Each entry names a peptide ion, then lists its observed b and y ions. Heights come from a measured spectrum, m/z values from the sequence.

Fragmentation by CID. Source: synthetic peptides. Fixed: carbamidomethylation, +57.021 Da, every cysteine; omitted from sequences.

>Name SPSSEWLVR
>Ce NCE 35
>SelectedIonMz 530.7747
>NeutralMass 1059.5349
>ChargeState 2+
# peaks
175.119|21% "y1"
185.092|28% "b2"
272.124|12% "b3"
274.187|30% "y2"
287.179|2% "y4^2"
351.700|3% "y5^2"
359.156|7% "b4"
387.271|36% "y3"
395.216|2% "y6^2"
438.732|13% "y7^2"
487.259|93% "y8^2"
488.199|33% "b5"
573.351|100% "y4"
674.278|11% "b6"
702.393|52% "y5"
787.362|17% "b7"
789.425|51% "y6"
876.457|81% "y7"
886.430|18% "b8"
973.510|3% "y8"

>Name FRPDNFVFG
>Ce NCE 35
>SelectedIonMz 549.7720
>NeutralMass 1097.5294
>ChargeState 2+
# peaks
223.108|34% "y2"
304.177|4% "b2"
322.176|2% "y3"
389.188|2% "b6^2"
438.722|19% "b7^2"
469.245|2% "y4"
476.238|1% "y8^2"
512.256|100% "b8^2"
516.257|1% "b4"
630.299|1% "b5"
777.368|7% "b6"
795.367|5% "y7"
876.436|74% "b7"

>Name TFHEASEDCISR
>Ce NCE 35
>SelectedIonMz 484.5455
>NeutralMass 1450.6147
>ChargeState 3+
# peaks
175.119|8% "y1"
188.121|2% "y3^2"
249.123|3% "b2"
258.116|1% "b4^2"
262.151|94% "y2"
268.136|20% "y4^2"
293.635|8% "b5^2"
325.650|24% "y5^2"
337.151|6% "b6^2"
375.235|100% "y3"
386.182|4% "b3"
390.171|9% "y6^2"
401.672|28% "b7^2"
433.687|7% "y7^2"
459.185|65% "b8^2"
469.206|10% "y8^2"
515.225|3% "b4"
533.727|2% "y9^2"
535.266|58% "y4"
539.201|46% "b9^2"
586.262|30% "b5"
595.743|29% "b10^2"
602.257|9% "y10^2"
639.259|6% "b11^2"
650.293|55% "y5"
673.294|16% "b6"
675.791|12% "y11^2"
779.335|6% "y6"
802.337|19% "b7"
866.367|2% "y7"
917.364|14% "b8"
1077.394|7% "b9"